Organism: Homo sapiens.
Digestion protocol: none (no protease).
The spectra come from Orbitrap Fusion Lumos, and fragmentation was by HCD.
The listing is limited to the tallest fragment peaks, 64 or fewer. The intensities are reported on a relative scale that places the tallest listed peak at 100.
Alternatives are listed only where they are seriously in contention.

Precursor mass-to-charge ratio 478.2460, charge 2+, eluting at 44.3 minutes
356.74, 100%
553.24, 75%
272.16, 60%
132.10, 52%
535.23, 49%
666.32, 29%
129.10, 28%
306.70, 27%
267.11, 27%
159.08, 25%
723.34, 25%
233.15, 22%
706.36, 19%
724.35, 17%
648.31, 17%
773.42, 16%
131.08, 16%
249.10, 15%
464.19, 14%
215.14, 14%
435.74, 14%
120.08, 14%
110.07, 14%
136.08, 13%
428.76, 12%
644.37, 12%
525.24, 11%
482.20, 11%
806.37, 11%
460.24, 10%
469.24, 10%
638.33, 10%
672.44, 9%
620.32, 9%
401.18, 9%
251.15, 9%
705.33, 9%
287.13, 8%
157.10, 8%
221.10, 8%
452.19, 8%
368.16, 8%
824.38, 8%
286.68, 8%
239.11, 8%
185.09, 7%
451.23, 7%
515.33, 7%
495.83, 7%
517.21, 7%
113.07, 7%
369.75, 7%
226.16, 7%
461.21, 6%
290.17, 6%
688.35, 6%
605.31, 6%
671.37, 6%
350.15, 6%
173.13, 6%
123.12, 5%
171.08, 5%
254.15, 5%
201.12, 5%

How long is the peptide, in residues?
Number of residues: 9.

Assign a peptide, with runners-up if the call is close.
1. EHTNAIGTL | 0.99

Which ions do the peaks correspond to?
[(110.07, "H immonium"), (131.08, "GT-28 internal"), (132.10, "y1"), (159.08, "GT internal"), (215.14, "y2-18"), (233.15, "y2"), (239.11, "a2"), (249.10, "b2-18"), (267.11, "b2"), (272.16, "y3-18"), (287.13, "TNA internal"), (290.17, "y3"), (350.15, "b3-18"), (368.16, "b3"), (464.19, "b4-18"), (469.24, "precursor-18^2"), (482.20, "b4"), (525.24, "a5"), (535.23, "b5-18"), (553.24, "b5"), (638.33, "a6"), (648.31, "b6-18"), (666.32, "b6"), (671.37, "y7-18"), (705.33, "b7-18"), (723.34, "b7"), (806.37, "b8-18")]

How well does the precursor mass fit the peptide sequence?
That is an error of +0.4 ppm, since the calculated m/z is 478.2458.

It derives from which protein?
Acyl-coenzyme A thioesterase 13 (ACOT13, Q9NPJ3), residues 47 to 55.